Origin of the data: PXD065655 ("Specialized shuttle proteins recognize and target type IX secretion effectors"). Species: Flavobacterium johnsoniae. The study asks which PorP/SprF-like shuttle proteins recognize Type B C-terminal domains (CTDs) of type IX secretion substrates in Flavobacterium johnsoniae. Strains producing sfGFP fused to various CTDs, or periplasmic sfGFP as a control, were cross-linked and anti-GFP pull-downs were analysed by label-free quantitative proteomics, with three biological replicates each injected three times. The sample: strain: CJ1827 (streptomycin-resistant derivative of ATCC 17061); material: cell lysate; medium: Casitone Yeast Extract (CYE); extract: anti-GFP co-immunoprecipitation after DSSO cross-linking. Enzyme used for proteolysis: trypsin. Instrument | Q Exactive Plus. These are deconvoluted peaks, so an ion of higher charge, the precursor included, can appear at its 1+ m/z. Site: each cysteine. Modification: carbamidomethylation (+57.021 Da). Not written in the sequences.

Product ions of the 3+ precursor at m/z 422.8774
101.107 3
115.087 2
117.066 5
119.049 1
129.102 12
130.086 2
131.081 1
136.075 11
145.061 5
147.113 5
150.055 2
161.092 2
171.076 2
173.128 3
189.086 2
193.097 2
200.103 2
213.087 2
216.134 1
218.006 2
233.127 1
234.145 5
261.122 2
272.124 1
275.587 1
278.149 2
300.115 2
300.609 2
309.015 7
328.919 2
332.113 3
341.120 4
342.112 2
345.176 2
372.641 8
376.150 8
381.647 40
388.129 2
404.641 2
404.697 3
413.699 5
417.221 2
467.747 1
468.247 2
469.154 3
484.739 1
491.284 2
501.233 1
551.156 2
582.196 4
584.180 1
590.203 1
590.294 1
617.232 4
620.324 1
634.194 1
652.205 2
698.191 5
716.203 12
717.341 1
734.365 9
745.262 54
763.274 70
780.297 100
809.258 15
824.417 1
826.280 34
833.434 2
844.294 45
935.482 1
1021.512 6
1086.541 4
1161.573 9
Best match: SGTSTVNEKESK
Probability: 90%
Mods: none; Mass error: +0.4 ppm; Matched intensity: 13%; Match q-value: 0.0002; Taxon: Flavobacterium johnsoniae; Residues whose order the peaks leave open: K9-E10
Fragment annotation:
- 101.11: imm K
- 117.07: a2
- 129.10: y1-18
- 130.09: y1-17
- 145.06: b2
- 147.11: y1
- 216.13: y2-18
- 234.15: y2
- 345.18: y3-18
- 417.22: y7^2
- 467.75: y8^2
- 491.28: y4
- 590.29: y11^2
- 620.32: y5
- 717.34: y6-17
- 734.37: y6
- 833.43: y7
- 1021.51: y9
- 1161.57: y11-18